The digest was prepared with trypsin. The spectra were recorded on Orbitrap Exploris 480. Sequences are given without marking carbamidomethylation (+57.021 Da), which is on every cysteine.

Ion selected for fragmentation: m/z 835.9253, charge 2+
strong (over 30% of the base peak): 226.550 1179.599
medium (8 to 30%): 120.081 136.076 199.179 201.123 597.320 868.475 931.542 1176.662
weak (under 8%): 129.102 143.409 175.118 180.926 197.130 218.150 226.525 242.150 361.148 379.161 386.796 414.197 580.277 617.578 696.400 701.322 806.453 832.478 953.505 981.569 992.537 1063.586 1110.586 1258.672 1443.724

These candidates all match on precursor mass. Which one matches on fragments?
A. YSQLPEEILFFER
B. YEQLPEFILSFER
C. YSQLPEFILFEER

The answer is C, YSQLPEFILFEER.

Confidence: firm
Ions assigned:
1179.60  y9
136.08  Y immonium
120.08  F immonium
361.15  b3-H2O
379.16  b3
580.28  y4
953.51  y7
175.12  y1
806.45  y6
701.32  b6-NH3